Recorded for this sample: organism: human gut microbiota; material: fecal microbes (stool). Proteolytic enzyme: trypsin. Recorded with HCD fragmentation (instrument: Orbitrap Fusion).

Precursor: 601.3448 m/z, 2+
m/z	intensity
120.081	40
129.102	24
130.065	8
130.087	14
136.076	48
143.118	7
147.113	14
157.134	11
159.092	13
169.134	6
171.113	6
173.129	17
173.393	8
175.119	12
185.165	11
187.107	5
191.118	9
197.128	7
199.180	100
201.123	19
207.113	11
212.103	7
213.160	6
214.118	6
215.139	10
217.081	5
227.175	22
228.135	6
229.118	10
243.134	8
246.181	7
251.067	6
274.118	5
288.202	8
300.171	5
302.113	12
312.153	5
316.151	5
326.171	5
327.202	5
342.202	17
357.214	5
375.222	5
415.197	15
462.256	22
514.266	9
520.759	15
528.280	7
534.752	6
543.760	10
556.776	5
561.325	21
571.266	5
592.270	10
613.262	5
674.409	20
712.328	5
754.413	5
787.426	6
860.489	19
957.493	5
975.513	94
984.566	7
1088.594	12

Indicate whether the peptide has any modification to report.
Nope.

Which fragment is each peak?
{"y1-H2O": 129.102, "y1-NH3": 130.087, "y1": 147.113, "W immonium": 159.092, "internal LV-CO": 185.165, "internal VS": 187.107, "a2": 199.180, "internal ID-CO": 201.123, "internal LV": 213.160, "internal SE": 217.081, "b2": 227.175, "internal ID": 229.118, "y2": 246.181, "internal DW-CO": 274.118, "internal WL": 300.171, "internal DW": 302.113, "internal VSE": 316.151, "b3": 342.202, "y3-H2O": 357.214, "y3": 375.222, "internal IDW": 415.197, "y4": 462.256, "internal DWLV": 514.266, "b4": 528.280, "y5": 561.325, "y6": 674.409, "y7": 860.489, "y8": 975.513, "y9": 1088.594}

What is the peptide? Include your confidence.
IIDWLVSEVK
P(correct): 0.99

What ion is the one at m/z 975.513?
Assignment for m/z 975.513: y8, i.e. the last 8 residues (DWLVSEVK), charge 1+.

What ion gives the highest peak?
The ion at m/z 199.180 is a2, corresponding to the first 2 residues (II), charge 1+, minus CO.

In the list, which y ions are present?
y1, y2, y3, y4, y5, y6, y7, y8 and y9.